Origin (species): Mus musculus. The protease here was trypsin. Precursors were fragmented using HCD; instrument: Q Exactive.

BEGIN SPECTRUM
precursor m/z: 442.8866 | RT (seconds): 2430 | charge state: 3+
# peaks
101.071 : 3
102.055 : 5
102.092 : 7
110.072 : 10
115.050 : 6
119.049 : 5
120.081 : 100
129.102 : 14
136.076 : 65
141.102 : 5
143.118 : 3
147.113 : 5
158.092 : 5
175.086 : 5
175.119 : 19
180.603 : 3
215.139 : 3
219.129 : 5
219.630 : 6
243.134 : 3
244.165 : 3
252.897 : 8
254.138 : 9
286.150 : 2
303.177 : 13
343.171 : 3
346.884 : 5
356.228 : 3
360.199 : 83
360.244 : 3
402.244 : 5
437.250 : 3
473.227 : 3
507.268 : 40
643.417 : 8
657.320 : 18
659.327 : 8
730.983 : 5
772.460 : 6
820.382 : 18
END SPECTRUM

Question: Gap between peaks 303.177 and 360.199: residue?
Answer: Gap of 57.022 observed, consistent with residue mass 57.021 for glycine (G).

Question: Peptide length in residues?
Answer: It has 11 residues.

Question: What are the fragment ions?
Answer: 175.119 [y1] | 303.177 [y3] | 360.199 [y4] | 180.603 [y4^2] | 507.268 [y5] | 254.138 [y5^2] | 356.228 [b2] | 657.320 [b5] | 820.382 [b6] | 158.092 [y1-NH3] | 286.150 [y3-NH3] | 343.171 [y4-NH3] | 115.050 [int GG] | 215.139 [int LE-CO] | 243.134 [int LE] | 102.055 [imm E] | 120.081 [imm F] | 136.076 [imm Y]

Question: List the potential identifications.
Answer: K[GG]LEDGYFGGAR
Confidence in the match: confident
Could also be: none

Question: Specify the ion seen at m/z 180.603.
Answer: Peak at m/z 180.603, assigned y4^2: the last 4 residues (GGAR), charge 2+.

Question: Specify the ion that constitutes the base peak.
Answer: The signal at m/z 120.081 is annotated imm F: the immonium ion of phenylalanine.

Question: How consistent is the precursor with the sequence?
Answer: Referenced to the computed m/z of 442.8861, the error is +1.2 ppm.

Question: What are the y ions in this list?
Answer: y1, y3, y4 and y5.